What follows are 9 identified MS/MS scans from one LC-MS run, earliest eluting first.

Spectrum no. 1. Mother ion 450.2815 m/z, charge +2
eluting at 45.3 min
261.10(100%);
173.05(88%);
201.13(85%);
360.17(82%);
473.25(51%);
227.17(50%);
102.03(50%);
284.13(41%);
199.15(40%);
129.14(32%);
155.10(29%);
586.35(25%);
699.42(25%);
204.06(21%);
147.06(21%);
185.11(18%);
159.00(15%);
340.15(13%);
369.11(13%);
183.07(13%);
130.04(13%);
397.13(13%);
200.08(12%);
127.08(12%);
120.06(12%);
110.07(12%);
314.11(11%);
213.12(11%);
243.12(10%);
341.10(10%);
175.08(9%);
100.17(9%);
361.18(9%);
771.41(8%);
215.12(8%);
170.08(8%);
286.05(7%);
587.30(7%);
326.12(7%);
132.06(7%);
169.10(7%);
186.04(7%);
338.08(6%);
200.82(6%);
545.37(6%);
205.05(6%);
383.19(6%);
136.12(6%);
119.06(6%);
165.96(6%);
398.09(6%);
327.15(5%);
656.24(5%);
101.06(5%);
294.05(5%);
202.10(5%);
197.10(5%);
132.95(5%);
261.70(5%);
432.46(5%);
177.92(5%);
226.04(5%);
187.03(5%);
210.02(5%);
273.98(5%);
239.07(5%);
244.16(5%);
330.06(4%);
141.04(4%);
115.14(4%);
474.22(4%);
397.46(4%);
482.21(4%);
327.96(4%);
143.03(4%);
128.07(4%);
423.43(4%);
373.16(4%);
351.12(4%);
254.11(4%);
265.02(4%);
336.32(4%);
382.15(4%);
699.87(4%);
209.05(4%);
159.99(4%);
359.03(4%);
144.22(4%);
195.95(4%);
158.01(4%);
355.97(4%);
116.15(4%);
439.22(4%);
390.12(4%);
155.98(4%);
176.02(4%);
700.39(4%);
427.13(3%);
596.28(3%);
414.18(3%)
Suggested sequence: AELIIVGGK (99%)
Annotation:
y1-H2O 129.14
y1 147.06
a2 173.05
b2-H2O 183.07
b2 201.13
y2 204.06
y3-H2O 243.12
y3 261.10
b3 314.11
y4 360.17
y4 M+1 361.18
b4 427.13
y5 473.25
y5 M+1 474.22
y6 586.35
y6 M+1 587.30
y7 699.42

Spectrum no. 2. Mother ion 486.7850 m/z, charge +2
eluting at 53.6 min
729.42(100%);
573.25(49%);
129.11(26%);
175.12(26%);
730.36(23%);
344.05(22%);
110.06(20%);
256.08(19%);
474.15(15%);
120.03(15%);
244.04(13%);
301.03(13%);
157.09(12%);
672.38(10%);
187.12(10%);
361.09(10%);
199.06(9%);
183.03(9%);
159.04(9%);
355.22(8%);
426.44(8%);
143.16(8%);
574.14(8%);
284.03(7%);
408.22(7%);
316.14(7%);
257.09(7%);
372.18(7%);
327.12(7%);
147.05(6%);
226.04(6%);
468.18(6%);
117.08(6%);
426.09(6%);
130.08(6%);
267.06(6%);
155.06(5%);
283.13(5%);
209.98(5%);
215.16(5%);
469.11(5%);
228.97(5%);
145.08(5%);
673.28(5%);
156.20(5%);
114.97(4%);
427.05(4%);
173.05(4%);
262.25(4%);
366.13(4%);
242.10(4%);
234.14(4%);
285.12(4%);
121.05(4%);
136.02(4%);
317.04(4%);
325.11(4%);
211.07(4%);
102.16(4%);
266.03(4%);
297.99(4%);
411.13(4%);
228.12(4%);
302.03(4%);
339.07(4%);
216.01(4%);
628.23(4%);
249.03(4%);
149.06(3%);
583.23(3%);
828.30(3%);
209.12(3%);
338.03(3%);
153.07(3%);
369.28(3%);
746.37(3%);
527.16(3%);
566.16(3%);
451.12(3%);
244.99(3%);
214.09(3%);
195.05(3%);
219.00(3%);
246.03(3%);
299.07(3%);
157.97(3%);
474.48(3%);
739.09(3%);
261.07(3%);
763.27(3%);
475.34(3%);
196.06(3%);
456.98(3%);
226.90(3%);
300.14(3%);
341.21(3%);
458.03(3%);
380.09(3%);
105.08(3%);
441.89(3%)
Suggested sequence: SGVGVVIWR (99%)
Annotation:
a2 117.08
y1-H2O 157.09
imm(W) 159.04
y1 175.12
b3-H2O 226.04
b3 244.04
b4-H2O 283.13
b4 301.03
y2-NH3 344.05
y2 361.09
y3 474.15
y4 573.25
y4 M+1 574.14
y5 672.38
y5 M+1 673.28
y6 729.42
y6 M+1 730.36

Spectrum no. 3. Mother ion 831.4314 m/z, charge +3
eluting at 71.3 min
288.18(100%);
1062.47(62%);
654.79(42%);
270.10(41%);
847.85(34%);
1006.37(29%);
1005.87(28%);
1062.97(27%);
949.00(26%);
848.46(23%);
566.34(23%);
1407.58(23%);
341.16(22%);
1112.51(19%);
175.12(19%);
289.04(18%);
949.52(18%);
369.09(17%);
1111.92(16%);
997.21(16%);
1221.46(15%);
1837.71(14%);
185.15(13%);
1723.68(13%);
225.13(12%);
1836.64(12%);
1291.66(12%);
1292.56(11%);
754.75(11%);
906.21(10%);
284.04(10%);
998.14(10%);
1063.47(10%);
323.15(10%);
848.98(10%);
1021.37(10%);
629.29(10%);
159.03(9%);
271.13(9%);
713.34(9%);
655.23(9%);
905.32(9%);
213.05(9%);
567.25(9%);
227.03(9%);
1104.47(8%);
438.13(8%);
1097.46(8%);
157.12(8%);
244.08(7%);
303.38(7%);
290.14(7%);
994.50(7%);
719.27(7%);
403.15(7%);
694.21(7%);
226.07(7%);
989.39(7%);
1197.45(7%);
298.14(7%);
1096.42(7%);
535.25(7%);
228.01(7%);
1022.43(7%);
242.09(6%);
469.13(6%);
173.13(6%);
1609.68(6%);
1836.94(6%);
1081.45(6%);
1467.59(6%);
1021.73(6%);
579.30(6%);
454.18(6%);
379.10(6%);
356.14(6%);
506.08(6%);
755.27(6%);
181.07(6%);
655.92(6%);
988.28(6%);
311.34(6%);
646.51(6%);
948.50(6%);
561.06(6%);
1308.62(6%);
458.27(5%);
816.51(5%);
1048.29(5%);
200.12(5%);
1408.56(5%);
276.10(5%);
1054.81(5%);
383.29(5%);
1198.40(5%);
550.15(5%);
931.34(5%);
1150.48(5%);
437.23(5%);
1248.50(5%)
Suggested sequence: VGIVLNSDWAEPLSPERPEDLR (99%)
Annotation:
imm(W) 159.03
y1 175.12
b4^2+ 185.15
a3 242.09
b3 270.10
y2 288.18
a4 341.16
b4 369.09
y3 403.15
b6-NH3 579.30
y5 629.29
y11^2+ 654.79
y12^2+ 719.27
y13^2+ 754.75
y14^2+ 847.85
y15^2+ 905.32
y16^2+ 949.00
y8-NH3 994.50
y17-H2O^2+ 997.21
y17^2+ 1006.37
y18^2+ 1062.47
y9-NH3 1081.45
y19^2+ 1112.51
y11-NH3 1291.66
y11-NH3 M+1 1292.56
y11 1308.62

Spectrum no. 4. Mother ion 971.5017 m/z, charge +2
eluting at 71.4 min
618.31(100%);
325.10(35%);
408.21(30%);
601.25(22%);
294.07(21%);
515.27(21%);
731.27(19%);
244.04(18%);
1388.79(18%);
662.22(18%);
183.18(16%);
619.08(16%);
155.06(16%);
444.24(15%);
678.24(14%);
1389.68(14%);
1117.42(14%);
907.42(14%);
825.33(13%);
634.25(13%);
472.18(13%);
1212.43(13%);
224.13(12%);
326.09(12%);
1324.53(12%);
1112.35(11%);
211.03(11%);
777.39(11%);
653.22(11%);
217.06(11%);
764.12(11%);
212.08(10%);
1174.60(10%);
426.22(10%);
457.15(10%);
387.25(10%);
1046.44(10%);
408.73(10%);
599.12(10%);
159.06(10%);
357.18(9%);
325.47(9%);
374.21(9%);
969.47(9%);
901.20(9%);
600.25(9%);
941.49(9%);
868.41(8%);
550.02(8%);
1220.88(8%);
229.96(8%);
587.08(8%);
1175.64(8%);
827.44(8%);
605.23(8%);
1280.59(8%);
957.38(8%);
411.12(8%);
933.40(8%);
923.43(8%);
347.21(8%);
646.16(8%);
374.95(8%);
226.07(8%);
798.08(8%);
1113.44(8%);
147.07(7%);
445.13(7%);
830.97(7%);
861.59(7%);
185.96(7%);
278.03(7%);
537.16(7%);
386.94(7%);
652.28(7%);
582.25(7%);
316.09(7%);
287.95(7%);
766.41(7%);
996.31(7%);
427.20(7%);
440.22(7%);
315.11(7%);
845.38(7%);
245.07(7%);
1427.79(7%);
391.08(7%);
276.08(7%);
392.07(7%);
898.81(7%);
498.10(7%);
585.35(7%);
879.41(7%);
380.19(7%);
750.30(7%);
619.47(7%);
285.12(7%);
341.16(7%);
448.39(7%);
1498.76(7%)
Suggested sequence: KDAEAFYASEVLPINFK (99%)
Annotation:
y1 147.07
b2-H2O 226.07
b2 244.04
y2-H2O 276.08
y2 294.07
b3 315.11
y3-NH3 391.08
y3 408.21
b4 444.24
b5-NH3 498.10
b5 515.27
y5-NH3 601.25
y5 618.31
a6 634.25
b6 662.22
y6 731.27
b7 825.33
b8-NH3 879.41
y16^2+ 907.42
y8-H2O 941.49
y9 1046.44
b10 1112.35
b10 M+1 1113.44
y10 1117.42
y11 1280.59
b12 1324.53
y12 1427.79
y13 1498.76

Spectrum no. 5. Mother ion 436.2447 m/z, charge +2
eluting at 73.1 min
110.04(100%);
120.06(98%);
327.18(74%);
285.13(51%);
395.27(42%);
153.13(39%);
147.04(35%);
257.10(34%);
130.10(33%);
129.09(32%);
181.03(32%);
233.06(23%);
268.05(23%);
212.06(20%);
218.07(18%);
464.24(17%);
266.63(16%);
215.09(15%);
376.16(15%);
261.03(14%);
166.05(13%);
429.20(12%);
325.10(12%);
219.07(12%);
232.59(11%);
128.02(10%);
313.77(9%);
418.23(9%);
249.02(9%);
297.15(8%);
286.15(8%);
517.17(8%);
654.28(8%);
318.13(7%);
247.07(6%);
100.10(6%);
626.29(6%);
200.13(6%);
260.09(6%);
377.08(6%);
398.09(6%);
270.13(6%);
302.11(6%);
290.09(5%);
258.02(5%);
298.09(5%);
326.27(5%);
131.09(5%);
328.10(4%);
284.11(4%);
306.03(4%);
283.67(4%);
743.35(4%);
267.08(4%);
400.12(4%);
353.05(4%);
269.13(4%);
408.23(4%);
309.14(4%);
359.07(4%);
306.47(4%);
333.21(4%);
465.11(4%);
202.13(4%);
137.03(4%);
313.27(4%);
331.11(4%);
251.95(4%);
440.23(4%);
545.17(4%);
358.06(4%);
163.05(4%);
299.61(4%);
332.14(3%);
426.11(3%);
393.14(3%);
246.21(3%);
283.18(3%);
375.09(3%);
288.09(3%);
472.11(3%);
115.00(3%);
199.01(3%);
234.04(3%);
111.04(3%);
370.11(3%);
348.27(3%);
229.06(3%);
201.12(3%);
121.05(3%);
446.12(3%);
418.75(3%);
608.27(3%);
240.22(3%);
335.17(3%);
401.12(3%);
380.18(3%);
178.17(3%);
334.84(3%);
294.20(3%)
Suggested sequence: KVVHM[Oxidation]NK (95%)
Annotation:
imm(H) 110.04
y1-H2O 129.09
y1 147.04
a2 200.13
b4^2+ 232.59
y2 261.03
b3-H2O 309.14
b3 327.18
y3 408.23
b4 464.24
b4 M+1 465.11
y4 545.17
y6 743.35

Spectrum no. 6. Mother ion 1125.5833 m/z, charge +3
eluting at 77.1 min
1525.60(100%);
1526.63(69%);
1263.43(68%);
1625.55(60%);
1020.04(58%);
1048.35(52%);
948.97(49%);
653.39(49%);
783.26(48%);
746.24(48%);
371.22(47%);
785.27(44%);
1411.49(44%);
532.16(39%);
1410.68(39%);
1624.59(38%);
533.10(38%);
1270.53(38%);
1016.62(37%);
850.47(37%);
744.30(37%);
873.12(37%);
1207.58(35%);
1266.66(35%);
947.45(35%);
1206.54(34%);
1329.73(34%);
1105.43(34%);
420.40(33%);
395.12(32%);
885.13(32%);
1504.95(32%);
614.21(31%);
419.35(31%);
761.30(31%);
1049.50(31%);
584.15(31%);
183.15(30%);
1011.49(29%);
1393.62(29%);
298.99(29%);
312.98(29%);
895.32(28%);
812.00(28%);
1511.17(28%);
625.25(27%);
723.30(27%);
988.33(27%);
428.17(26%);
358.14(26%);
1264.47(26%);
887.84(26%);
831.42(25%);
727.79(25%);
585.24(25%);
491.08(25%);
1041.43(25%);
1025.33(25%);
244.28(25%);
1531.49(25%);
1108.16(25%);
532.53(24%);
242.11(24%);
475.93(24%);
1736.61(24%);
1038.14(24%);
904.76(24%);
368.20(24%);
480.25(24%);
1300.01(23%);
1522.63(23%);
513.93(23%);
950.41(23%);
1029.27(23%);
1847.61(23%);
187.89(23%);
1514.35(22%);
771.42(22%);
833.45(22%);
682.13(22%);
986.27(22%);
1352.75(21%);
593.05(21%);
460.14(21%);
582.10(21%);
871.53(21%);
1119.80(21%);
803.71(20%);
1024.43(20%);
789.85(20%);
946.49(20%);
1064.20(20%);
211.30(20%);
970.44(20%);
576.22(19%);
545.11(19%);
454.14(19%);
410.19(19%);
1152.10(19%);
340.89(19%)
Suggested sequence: IKANLLSPFGKNPELQVDFGTGTGEGGDIPFR (99%)
Annotation:
b2 242.11
b3 312.98
b4-NH3 or b8-H2O^2+ 410.19
b8^2+ or y3 419.35
y4 532.16
b6 653.39
b7-NH3 723.30
y7 761.30
b15^2+ 812.00
y9 947.45
b29^3+ 986.27
b10-NH3 1024.43
b10 1041.43
y10 1048.35
y10 M+1 1049.50
y11 1105.43
p-H2O^3+ 1119.80
y12 1206.54
y13 1263.43
y13 M+1 1264.47
b12-NH3 1266.66
y26-H2O^2+ or a13 1352.75
y14-NH3 1393.62
y14 1410.68
y15 1525.60
y15 M+1 1526.63
y29^2+ 1531.49
y16 1624.59

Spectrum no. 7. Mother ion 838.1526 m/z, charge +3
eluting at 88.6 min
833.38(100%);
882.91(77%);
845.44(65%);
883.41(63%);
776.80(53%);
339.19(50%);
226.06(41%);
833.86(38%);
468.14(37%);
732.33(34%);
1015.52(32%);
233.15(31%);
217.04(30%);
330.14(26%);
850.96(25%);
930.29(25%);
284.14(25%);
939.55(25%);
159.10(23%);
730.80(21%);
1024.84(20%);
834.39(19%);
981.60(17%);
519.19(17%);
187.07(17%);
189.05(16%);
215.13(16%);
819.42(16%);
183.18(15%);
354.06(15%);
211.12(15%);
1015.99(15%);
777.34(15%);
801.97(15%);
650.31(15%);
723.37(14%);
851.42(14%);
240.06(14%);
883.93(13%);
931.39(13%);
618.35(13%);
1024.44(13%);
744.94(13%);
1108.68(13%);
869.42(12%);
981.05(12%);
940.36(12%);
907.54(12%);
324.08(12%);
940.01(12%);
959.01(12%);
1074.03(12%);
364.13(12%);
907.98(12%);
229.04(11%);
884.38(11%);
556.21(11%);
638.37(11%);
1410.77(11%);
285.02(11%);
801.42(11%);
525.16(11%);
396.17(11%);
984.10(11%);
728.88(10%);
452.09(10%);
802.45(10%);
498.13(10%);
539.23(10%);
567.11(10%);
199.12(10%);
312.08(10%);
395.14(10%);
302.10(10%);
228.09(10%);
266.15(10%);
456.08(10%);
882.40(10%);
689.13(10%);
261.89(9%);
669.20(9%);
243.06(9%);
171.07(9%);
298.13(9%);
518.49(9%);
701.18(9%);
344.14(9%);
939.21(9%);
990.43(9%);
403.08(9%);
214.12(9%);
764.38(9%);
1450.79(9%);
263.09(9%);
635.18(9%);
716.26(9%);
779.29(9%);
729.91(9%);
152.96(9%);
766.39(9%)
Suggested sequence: LPLQSVKM[Oxidation]LVVRGDIVLTSVDTL (99%)
Annotation:
a2 183.18
b2 211.12
y2 233.15
y3-H2O 330.14
b5 539.23
y6 635.18
b6 638.37
b7 766.39
b14^2+ 776.80
b15^2+ 833.38
b16^2+ 882.91
b17^2+ 939.55
b18^2+ 990.43
b10-NH3 1108.68

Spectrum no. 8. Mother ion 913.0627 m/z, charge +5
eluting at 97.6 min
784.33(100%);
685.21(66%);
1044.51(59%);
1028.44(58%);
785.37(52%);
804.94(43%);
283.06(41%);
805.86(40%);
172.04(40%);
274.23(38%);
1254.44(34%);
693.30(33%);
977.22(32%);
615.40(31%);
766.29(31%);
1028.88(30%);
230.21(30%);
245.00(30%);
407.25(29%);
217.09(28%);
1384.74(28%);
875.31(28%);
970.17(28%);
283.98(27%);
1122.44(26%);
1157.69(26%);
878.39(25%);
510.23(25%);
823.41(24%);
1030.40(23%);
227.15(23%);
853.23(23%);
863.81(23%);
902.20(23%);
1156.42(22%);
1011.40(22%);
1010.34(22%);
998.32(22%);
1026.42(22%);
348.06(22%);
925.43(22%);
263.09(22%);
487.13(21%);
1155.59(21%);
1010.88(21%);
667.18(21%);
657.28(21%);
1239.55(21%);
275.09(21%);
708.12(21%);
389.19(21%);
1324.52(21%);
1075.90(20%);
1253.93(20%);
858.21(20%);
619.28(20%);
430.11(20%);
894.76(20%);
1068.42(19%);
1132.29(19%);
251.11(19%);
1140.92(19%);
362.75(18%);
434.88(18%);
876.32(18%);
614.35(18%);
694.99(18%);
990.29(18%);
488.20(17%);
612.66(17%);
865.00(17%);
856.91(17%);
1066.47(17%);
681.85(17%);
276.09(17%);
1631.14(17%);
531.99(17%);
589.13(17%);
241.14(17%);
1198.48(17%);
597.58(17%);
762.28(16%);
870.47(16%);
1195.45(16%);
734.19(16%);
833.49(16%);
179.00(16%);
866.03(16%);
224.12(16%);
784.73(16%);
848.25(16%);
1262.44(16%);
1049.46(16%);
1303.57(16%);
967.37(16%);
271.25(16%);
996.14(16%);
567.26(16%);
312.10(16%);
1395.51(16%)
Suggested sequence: DNDLVVQEIATRPLTQDLLQHEDC[Carbamidomethyl]YILDQGGFKIYVWR (90%)
Annotation:
b2 230.21
y11^2+ 685.21
b7-H2O 766.29
b7 784.33
b15^2+ 833.49
y7 or b18^2+ 1011.40
b9 1026.42
y8 or b19^2+ 1068.42
b20^2+ 1132.29
b11 1198.48
y22^2+ 1384.74

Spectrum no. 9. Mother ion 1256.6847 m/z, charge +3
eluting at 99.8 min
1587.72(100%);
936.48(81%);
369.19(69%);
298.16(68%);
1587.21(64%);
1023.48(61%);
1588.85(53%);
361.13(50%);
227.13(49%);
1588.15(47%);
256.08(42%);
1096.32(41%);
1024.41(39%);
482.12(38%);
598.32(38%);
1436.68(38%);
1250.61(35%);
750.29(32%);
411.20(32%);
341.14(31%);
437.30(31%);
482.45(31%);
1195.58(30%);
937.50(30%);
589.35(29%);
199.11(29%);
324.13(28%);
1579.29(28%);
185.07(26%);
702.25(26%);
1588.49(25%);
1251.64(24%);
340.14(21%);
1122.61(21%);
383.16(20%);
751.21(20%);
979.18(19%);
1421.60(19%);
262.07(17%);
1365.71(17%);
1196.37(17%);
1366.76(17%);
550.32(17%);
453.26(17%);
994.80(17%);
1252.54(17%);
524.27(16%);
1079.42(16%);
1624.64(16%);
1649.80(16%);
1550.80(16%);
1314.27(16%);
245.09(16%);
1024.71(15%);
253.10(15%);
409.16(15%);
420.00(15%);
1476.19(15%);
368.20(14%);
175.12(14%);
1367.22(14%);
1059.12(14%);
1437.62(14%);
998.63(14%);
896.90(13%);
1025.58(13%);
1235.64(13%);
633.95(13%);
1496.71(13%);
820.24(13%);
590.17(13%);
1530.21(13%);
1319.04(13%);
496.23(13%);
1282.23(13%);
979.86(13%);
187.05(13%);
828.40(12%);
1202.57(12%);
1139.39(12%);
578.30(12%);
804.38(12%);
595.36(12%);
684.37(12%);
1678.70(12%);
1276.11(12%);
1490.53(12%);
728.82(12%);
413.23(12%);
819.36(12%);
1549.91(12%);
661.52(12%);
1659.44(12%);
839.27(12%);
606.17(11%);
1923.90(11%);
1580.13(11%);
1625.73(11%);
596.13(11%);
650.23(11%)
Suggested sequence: LLILAAPPVGNIGDC[Carbamidomethyl]SVVSTIQLADQVSPHLLDVSR (99%)
Annotation:
y1 175.12
a2 199.11
b2 227.13
y2-NH3 245.09
y2 262.07
b6^2+ 298.16
b3 340.14
y3 361.13
b4 453.26
b5 524.27
y5 589.35
y5 M+1 590.17
b6 595.36
y6-H2O 684.37
y6 702.25
y7 or y15^2+ 839.27
y8 936.48
y8 M+1 937.50
y9 1023.48
y9 M+1 1024.41
y10 1122.61
b24^2+ 1202.57
y11 1250.61
y11 M+1 1251.64
y12 1365.71
y12 M+1 1366.76
y13 1436.68
y13 M+1 1437.62
y28^2+ 1490.53
y14 1549.91
y30^2+ 1587.72

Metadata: The proteins underwent trypsin digestion. Precursor fragmentation: HCD. The fragment scans are low resolution (about ±0.5 m/z).